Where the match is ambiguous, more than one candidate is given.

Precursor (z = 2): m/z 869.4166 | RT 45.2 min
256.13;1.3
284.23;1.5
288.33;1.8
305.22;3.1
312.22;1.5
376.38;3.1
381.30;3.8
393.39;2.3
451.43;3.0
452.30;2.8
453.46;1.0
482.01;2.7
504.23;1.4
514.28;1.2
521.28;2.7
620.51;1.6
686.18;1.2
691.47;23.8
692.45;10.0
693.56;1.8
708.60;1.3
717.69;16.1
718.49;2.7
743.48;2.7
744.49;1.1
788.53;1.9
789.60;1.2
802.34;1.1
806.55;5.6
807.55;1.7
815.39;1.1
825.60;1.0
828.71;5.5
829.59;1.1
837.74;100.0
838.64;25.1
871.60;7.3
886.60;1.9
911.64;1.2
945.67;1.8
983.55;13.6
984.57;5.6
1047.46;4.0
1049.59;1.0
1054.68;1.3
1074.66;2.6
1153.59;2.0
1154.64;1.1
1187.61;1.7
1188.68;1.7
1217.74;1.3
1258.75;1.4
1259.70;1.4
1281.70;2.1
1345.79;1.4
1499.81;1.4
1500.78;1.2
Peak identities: 305.22: b2, 393.39: y3, 482.01: y8++, 521.28: y4, 620.51: y5, 691.47: y6, 692.45: y6 isotope, 717.69: y13++, 806.55: y7, 807.55: y7 isotope, 1047.46: b9, 1074.66: y9-NH3
Sequence: [Acetyl]-M[Oxidation]DASALERDAVQFAR - 99%
Modified residues: acetylation on the N-terminus and oxidation on M1
Chemical formula: C72H116N22O26S
Theoretical neutral mass: 1736.8152 Da
Precursor error: +2.0 ppm
Matched intensity: 26%
Cleavages seen: 7 of 14
Protein: Calpain-7 (Capn7, Q499T5)
Observed mass: 1736.819 Da

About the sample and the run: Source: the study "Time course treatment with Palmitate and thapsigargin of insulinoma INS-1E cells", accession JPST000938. Taxon: Rattus rattus. The sample: material: INS-1E insulinoma cells; strain: INS-1E. Cleavage enzyme: trypsin. Mass spectrometer LTQ Orbitrap Velos, fragmentation CID. Fragment m/z values are accurate only to about 0.5.